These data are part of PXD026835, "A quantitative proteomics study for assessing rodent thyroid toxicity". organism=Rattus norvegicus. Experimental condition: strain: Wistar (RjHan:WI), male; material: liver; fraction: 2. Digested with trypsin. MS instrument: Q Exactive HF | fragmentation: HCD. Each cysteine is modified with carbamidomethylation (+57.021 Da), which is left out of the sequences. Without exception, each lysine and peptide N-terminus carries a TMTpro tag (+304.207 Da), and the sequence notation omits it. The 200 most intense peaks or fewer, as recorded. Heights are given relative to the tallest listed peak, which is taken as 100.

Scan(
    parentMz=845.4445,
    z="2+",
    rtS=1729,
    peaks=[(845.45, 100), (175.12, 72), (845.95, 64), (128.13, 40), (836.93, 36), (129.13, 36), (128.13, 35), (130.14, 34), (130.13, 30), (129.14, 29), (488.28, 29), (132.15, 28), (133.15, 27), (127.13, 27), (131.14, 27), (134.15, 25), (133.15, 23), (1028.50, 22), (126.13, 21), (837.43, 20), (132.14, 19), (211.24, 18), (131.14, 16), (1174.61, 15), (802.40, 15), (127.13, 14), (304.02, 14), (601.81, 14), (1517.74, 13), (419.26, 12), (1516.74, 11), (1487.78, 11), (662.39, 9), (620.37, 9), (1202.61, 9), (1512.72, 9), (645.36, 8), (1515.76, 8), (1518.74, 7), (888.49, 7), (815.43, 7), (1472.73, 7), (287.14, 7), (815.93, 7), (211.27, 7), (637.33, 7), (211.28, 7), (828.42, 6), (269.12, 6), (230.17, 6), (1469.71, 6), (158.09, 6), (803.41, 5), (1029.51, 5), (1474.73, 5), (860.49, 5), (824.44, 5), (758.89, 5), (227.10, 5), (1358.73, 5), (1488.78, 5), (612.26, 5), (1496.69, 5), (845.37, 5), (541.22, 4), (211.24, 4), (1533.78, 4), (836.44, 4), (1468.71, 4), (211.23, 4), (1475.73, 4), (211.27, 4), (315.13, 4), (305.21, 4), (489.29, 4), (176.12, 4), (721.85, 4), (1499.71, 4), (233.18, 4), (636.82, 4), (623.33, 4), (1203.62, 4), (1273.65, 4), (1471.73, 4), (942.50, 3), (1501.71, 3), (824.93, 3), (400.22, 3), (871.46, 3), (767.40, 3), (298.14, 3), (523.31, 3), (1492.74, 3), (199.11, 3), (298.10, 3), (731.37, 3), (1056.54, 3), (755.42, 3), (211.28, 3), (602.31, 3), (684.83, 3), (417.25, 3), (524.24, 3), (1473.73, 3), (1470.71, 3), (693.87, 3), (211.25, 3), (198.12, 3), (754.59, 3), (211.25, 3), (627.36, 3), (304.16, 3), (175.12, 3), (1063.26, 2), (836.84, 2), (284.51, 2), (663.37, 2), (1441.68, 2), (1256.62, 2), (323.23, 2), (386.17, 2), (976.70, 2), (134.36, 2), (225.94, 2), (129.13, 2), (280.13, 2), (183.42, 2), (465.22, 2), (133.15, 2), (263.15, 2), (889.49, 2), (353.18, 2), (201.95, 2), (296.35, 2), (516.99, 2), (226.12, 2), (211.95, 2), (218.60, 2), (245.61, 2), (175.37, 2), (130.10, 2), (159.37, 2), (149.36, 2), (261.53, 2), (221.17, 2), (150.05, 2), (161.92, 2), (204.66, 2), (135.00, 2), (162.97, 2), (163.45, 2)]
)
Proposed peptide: NSRPEANEALER
Confidence in the match: near certain
Elemental formula: C63[13C]7H117N21[15N]2O25; Calculated monoisotopic mass: 1688.8767 Da; Matched intensity: 73%; Cleavages seen: 8 of 11; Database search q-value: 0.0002; From protein: Chloride intracellular channel protein 4 (Clic4, Q9Z0W7); Location: 131-142; Protein's organism: Rattus norvegicus; Measured neutral mass: 1688.874 Da
Ion assignments: tag reporter at 126.13, tag reporter at 127.13, tag reporter at 127.13, tag reporter at 128.13, tag reporter at 128.13, tag reporter at 129.13, tag reporter at 129.13, tag reporter at 129.14, tag reporter at 130.13, tag reporter at 130.14, tag reporter at 131.14, tag reporter at 131.14, tag reporter at 132.14, tag reporter at 132.15, tag reporter at 133.15, tag reporter at 133.15, tag reporter at 133.15, tag reporter at 134.15, y1-NH3 at 158.09, y1 at 175.12, y1 isotope at 176.12, int(PE-CO) at 199.11, int(PE) at 227.10, int(PEA-H2O) at 280.13, y2-NH3 at 287.14, int(PEA) at 298.14, y2 at 304.16, cleaved tag at 305.21, int(EAN) at 315.13, int(ANEA) at 386.17, y3-NH3 at 400.22, y3 at 417.25, b1 at 419.26, y4 at 488.28, y4 isotope at 489.29, int(PEANE) at 541.22, b8^2 at 601.81, b8^2 isotope at 602.31, int(PEANEA) at 612.26, b9^2 at 637.33, b3-NH3 at 645.36, b3 at 662.39, b10^2 at 693.87, y6 at 731.37, y7 at 802.40, y7 isotope at 803.41, precursor-H2O^2 at 836.44, precursor-NH3^2 at 836.93, precursor-NH3^2 isotope at 837.43, precursor^2 at 845.45, precursor^2 isotope at 845.95, a5 at 860.49, b5-NH3 at 871.46, b5 at 888.49, b5 isotope at 889.49, b6-NH3 at 942.50, y9 at 1028.50, y9 isotope at 1029.51, b7-NH3 at 1056.54, a8 at 1174.61, b8 at 1202.61, b8 isotope at 1203.62, b9-NH3 at 1256.62, b9 at 1273.65